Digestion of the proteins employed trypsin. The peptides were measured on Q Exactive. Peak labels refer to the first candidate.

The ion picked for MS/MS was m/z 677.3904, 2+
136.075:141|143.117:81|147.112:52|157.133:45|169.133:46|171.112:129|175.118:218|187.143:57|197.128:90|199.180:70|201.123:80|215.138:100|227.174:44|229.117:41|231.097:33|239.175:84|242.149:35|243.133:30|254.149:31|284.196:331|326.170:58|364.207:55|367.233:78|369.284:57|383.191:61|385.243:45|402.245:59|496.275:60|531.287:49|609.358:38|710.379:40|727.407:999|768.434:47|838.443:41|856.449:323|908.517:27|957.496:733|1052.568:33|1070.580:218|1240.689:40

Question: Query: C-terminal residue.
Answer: Residue: arginine (R).

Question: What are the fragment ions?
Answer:
  175.118 y1 +R
  402.245 y3 +QV
  531.287 y4 +E
  727.407 y6 +PV
  364.207 y6++
  856.449 y7 +E
  957.496 y8 +T
  1070.580 y9 +L
  1240.689 y11 +GL
  171.112 b2 +LG
  284.196 b3 +L
  710.379 y6-NH3
  838.443 y7-H2O
  1052.568 y9-H2O
  609.358 b6-H2O
  143.117 a2
  169.133 PV-CO internal
  187.143 LT-CO internal
  197.128 PV internal
  199.180 LL-CO internal
  201.123 VE-CO internal
  215.138 LT internal
  227.174 LL internal
  229.117 VE internal
  231.097 TE internal
  326.170 EPV internal
  385.243 GLLT internal

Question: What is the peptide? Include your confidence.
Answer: LGLLTEPVEQVR - 99%